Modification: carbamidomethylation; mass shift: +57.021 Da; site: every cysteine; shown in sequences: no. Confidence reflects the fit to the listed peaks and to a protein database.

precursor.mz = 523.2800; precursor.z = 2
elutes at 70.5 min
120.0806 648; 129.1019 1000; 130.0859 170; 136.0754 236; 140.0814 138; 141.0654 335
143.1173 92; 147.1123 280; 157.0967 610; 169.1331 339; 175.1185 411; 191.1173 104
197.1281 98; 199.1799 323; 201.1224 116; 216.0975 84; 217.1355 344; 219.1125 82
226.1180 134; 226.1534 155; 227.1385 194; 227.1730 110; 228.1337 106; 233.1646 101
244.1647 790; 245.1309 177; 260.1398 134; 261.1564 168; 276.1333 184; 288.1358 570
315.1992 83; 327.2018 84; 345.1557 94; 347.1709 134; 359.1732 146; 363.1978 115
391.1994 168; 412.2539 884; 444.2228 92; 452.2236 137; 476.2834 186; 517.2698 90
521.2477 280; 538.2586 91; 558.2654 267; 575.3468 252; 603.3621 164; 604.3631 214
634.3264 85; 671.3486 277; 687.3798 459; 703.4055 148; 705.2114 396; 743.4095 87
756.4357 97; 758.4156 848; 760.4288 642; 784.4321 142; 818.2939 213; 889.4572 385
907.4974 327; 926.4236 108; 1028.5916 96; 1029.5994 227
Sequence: [Carbamyl]-LMAFQPAPK (0.90)
Mods: carbamylation on the N-terminus
Chemical formula: C48H76N12O12S
Mass error: +2.7 ppm
Share of listed intensity explained: 50%
Species: Homo sapiens
Precursor neutral mass: 1044.545 Da
Fragment ions:
129.1019,a1
412.2539,y4
758.4156,y7
244.1647,y2
120.0806,imm(F)
157.0967,b1
288.1358,b2
687.3798,y6
889.4572,y8
147.1123,y1
227.1385,y2-NH3
276.1333,internal FQ
130.0859,y1-NH3
226.1534,y2-H2O
359.1732,b3
260.1398,a2
226.1180,internal QP
347.1709,internal AFQ
191.1173,internal AF-CO
444.2228,internal AFQP
315.1992,y3
219.1125,internal AF

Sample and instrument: Source organism: Homo sapiens. Method-development study that tests isoelectric focusing of peptides on immobilized pH gradient (IPG) strips as a first fractionation dimension for deep shotgun proteomics of HEK293 cells. Different strip types, strip cutting schemes (e.g. 6 versus 24 pieces), peptide loads (25 µg, 250 µg, 1 mg) and elution steps were compared, with unfractionated digests as reference. Experimental condition: run type: fraction series; strain: HEK293; material: cells; dose: 1 mg peptide; fraction: 04. Proteolysis was carried out with trypsin. For these spectra the fragmentation method was HCD.